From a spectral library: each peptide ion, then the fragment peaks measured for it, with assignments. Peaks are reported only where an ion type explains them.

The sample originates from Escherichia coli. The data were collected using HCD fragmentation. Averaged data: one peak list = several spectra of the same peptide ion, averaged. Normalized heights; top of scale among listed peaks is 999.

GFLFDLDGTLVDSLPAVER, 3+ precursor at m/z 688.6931
143.118 24 int(AV-CO)
169.098 66 int(PA)
171.113 30 int(AV)
173.129 33 int(SL-CO)
175.120 167 y1
177.103 164 a2
183.150 55 int(LP-CO)
185.165 42 int(LV-CO)
187.144 39 int(TL-CO)
197.129 28 int(TL-H2O)
201.124 70 int(SL)
205.098 165 b2
211.145 47 int(LP)
213.160 36 int(LV)
215.104 29 int(VD)
215.140 151 int(TL)
263.103 26 int(FD)
268.166 37 int(PAV)
286.165 150 y5(2+)
304.163 27 y2
318.182 133 b3
397.209 35 int(PAVE)
403.231 47 y3
474.270 87 y4
554.297 56 y5-NH3
571.322 999 y5
580.279 23 b5
684.406 65 y6
693.362 27 b6
771.439 186 y7
868.455 24 y8-H2O
886.465 332 y8
948.454 56 b9-H2O
966.459 37 b9
985.533 140 y9
1061.536 42 b10-H2O
1079.544 23 b10
1098.619 40 y10
Confidence: 99%

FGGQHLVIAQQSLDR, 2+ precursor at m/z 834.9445
120.081 108 immonium F
158.092 45 y1-NH3
175.119 425 y1
186.087 42 int(GQ)
205.097 68 b2
223.154 80 int(HL-CO)
243.109 38 int(GGQ)
251.150 203 int(HL)
323.146 45 int(GQH)
350.218 54 int(HLV)
380.166 44 int(GGQH)
390.177 65 b4
436.229 38 int(GQHL)
490.261 82 y4
499.241 266 a5
509.227 46 b5-H2O
527.236 319 b5
612.326 265 a6
618.320 82 y5
623.299 47 b6-NH3
640.322 496 b6
711.389 92 a7
729.350 41 y6-NH3
739.389 341 b7
746.383 152 y6
761.408 51 y14(2+)
817.416 634 y7
825.936 70 prec-H2O(2+)
826.436 142 prec-NH3(2+)
852.474 148 b8
923.507 69 b9
930.502 800 y8
1029.570 999 y9
1142.655 577 y10
1279.710 188 y11
Confidence: 99%

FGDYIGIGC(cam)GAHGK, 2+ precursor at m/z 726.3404
120.081 667 immonium F
129.102 999 y1-H2O
130.087 318 y1-NH3
136.076 516 immonium Y
147.113 493 y1
204.135 261 y2
205.098 147 b2
320.124 759 b3
336.119 131 int(GDY)
341.194 270 y3
686.304 487 y7
799.391 134 y8
856.410 905 y9
969.497 234 y10
Confidence: 99%

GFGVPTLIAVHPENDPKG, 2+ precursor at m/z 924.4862
177.102 168 a2
186.124 149 y2-H2O
204.135 110 y2
205.097 300 b2
262.119 989 b3
294.182 104 int(PTL-H2O)
312.192 135 int(PTL)
333.192 523 a4
361.188 140 b4
425.277 79 int(PTLI)
496.314 88 int(PTLIA)
672.376 99 b7
744.397 545 y14(2+)
875.398 100 y8-H2O
893.411 285 y8
992.481 164 y9
1063.519 347 y10
1176.602 240 y11
1289.686 70 y12
1390.733 79 y13
1487.787 999 y14
Confidence: 99%

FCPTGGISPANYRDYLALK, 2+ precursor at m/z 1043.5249
120.081 691 immonium F
129.102 999 y1-H2O
130.086 428 y1-NH3
136.076 854 immonium Y
147.112 579 y1
216.097 163 int(TGG)
223.090 200 a2
228.134 208 int(GGI)
251.084 128 b2
260.196 310 y2
313.150 628 int(PTGG)
315.165 154 int(GGIS)
331.233 199 y3
563.226 143 b6
1323.705 527 y11
1410.737 388 y12
1411.736 397 y12 iso1
1580.823 114 y14
1637.849 145 y15
Confidence: 99%